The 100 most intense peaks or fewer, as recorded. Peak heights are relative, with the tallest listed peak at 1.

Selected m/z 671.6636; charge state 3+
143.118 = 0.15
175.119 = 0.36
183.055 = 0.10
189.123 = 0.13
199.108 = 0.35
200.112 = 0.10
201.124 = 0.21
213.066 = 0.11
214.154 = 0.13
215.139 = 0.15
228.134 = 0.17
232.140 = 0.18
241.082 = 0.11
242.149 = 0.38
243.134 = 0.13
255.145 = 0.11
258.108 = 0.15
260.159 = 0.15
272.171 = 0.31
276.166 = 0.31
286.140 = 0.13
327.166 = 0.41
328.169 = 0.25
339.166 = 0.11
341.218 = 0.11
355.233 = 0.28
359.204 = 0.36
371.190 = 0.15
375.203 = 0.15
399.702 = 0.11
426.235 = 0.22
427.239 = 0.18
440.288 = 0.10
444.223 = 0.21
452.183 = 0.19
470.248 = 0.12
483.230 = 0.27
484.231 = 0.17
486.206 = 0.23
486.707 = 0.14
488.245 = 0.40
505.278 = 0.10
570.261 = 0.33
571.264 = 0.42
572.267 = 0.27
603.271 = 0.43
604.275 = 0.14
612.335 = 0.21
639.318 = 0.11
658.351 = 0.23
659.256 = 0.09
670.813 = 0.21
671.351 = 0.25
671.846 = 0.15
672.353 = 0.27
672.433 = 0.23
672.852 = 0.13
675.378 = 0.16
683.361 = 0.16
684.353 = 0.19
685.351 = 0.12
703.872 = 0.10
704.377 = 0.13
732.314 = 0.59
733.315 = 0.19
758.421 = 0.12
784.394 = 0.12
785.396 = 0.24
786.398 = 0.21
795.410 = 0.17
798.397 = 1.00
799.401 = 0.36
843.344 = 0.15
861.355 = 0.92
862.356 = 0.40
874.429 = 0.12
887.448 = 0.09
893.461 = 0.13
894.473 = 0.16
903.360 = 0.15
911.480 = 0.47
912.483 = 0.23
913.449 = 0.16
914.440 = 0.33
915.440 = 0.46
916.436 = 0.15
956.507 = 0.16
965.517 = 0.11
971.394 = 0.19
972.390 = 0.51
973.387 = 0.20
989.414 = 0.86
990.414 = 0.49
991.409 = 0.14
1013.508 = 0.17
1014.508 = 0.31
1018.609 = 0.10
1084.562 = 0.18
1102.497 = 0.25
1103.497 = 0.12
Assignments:
175.12: y1
272.17: y2
359.20: y3
488.25: y4
603.27: y5
732.31: y6
861.36: y7
989.41: y8
1102.50: y9
242.15: b2
355.23: b3
612.34: b5
798.40: b7
399.70: b7++
911.48: b8
255.15: y2-NH3
843.34: y7-H2O
972.39: y8-NH3
486.21: y8-H2O++
143.12: a1
214.15: a2
215.14: internal IE-CO
243.13: internal IE
258.11: internal EQ
371.19: internal IEQ
486.71: y8-H2O++ iso1
604.28: y5 iso1
733.32: y6 iso1
799.40: b7 iso1
862.36: y7 iso1
912.48: b8 iso1
973.39: y8-NH3 iso1
990.41: y8 iso1
991.41: y8 iso2
1103.50: y9 iso1
Best candidate: (+42.01)-KAIEQADLLQEEDESPR
Posterior probability: 99%
Formula: C84H137N23O34
Calculated mass: 2011.9698 Da
Intensity explained: 48%
Backbone bonds with an ion: 13 of 16
Protein: AP-1 complex subunit sigma-1A (AP1S1, P61966)
Location: 133-149
Measured neutral mass: 2011.969 Da
Order not shown by the fragments: K1-A2, E4-Q5, A6-D7

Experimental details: Derived from Homo sapiens. Which fragmentation method? HCD.